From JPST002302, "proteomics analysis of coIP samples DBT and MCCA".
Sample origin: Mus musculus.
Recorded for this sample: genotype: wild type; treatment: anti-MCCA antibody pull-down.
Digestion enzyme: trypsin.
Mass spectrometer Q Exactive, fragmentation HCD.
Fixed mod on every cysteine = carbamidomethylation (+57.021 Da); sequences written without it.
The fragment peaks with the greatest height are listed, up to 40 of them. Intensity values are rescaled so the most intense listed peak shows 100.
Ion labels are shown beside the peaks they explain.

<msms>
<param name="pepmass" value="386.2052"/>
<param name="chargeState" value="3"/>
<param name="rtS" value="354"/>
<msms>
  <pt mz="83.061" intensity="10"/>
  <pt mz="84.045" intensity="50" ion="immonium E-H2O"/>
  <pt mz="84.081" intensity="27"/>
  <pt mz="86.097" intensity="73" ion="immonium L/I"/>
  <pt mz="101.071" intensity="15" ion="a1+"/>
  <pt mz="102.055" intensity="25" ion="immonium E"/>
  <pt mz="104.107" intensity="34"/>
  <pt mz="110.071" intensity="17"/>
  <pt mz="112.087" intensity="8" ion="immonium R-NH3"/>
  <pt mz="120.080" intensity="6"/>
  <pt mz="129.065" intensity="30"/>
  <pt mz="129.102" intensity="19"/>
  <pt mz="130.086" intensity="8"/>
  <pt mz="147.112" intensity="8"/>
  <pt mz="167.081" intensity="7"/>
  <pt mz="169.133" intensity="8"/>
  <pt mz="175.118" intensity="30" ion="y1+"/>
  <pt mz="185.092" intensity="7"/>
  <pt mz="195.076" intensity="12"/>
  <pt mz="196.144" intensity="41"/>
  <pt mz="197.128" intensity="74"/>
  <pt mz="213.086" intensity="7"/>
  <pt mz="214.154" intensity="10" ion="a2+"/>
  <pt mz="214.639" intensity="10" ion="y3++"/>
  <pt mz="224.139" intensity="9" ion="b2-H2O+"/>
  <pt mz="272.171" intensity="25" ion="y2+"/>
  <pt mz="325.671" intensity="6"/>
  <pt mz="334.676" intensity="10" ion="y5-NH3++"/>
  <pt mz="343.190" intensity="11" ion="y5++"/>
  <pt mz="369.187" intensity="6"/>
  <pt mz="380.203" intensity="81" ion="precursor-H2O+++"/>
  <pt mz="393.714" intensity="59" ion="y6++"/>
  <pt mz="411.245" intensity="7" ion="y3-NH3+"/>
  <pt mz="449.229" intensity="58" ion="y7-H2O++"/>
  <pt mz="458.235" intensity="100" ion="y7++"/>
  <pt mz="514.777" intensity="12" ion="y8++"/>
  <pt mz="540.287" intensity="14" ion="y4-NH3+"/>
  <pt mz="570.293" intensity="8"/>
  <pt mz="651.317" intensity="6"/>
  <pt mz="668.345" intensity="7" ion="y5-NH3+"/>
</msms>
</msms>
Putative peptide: QIETQERPR
Confidence: almost certain, 99%
Mods: none; Calculated monoisotopic mass: 1155.5996 Da; Matched intensity: 64%; Bonds covered: 7 of 8; Source protein: Spectrin beta chain, erythrocytic (Sptb, P15508); Position in protein: 1916-1924; Protein's organism: Mus musculus; Residues whose order the peaks leave open: Q5-E6